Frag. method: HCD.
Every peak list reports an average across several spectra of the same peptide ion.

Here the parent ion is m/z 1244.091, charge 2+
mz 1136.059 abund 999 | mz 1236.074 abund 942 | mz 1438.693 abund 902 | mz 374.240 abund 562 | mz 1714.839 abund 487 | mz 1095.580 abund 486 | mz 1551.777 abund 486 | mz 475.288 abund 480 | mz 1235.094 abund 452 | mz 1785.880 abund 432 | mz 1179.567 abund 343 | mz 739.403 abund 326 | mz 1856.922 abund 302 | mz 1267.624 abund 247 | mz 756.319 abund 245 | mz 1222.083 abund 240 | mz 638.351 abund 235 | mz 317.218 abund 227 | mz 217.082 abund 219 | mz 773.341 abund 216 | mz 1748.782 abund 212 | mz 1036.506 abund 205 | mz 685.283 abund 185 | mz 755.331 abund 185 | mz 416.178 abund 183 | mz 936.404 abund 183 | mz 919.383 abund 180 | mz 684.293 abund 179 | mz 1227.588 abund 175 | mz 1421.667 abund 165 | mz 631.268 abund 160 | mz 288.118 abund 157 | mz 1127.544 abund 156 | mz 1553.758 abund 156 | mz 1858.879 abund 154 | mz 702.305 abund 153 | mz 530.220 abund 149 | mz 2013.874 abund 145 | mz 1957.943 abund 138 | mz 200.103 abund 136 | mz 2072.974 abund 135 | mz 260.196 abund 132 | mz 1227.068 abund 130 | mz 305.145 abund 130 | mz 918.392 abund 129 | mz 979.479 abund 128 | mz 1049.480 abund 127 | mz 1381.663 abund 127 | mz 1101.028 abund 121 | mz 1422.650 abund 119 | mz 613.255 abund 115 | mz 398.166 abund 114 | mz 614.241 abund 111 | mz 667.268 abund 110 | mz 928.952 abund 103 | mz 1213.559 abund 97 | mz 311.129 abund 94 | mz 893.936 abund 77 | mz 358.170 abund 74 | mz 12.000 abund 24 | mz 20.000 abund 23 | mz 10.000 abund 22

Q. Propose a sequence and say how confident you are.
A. TDAQNTAAYIGNGDRAETYTGGLK
How sure: 99%

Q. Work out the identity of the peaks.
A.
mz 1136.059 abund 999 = y22++ | mz 1236.074 abund 942 = unknown | mz 1438.693 abund 902 = y14 | mz 374.240 abund 562 = y4 | mz 1714.839 abund 487 = y16 | mz 1095.580 abund 486 = y10 | mz 1551.777 abund 486 = y15 | mz 475.288 abund 480 = y5 | mz 1235.094 abund 452 = prec-H2O++ | mz 1785.880 abund 432 = y17 | mz 1179.567 abund 343 = unknown | mz 739.403 abund 326 = y7 | mz 1856.922 abund 302 = y18 | mz 1267.624 abund 247 = y12 | mz 756.319 abund 245 = b8-NH3 | mz 1222.083 abund 240 = unknown | mz 638.351 abund 235 = y6 | mz 317.218 abund 227 = y3 | mz 217.082 abund 219 = b2 | mz 773.341 abund 216 = b8 | mz 1748.782 abund 212 = b17 | mz 1036.506 abund 205 = y20++ | mz 685.283 abund 185 = b7-NH3 | mz 755.331 abund 185 = b8-H2O | mz 416.178 abund 183 = b4 | mz 936.404 abund 183 = b9 | mz 919.383 abund 180 = b9-NH3 | mz 684.293 abund 179 = b7-H2O | mz 1227.588 abund 175 = unknown | mz 1421.667 abund 165 = y14-NH3 | mz 631.268 abund 160 = b6 | mz 288.118 abund 157 = b3 | mz 1127.544 abund 156 = y22-NH3++ | mz 1553.758 abund 156 = unknown | mz 1858.879 abund 154 = unknown | mz 702.305 abund 153 = b7 | mz 530.220 abund 149 = b5 | mz 2013.874 abund 145 = unknown | mz 1957.943 abund 138 = unknown | mz 200.103 abund 136 = int. AQ | mz 2072.974 abund 135 = unknown | mz 260.196 abund 132 = y2 | mz 1227.068 abund 130 = unknown | mz 305.145 abund 130 = unknown | mz 918.392 abund 129 = b9-H2O | mz 979.479 abund 128 = y19++ | mz 1049.480 abund 127 = b10 | mz 1381.663 abund 127 = y13 | mz 1101.028 abund 121 = unknown | mz 1422.650 abund 119 = y14-NH3 isotope | mz 613.255 abund 115 = b6-H2O | mz 398.166 abund 114 = b4-H2O | mz 614.241 abund 111 = b6-NH3 | mz 667.268 abund 110 = unknown | mz 928.952 abund 103 = y18++ | mz 1213.559 abund 97 = unknown | mz 311.129 abund 94 = unknown | mz 893.936 abund 77 = unknown | mz 358.170 abund 74 = int. NTAA | mz 12.000 abund 24 = unknown | mz 20.000 abund 23 = unknown | mz 10.000 abund 22 = unknown

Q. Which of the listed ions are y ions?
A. y2, y3, y4, y5, y6, y7, y10, y12, y13, y14, y15, y16, y17, y18, y19, y20 and y22.

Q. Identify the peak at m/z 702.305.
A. m/z 702.305 is due to b7, that is, the first 7 residues (TDAQNTA), charge 1+.

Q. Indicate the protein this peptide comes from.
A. Outer membrane porin C (ompC, P06996), residues 224 to 247.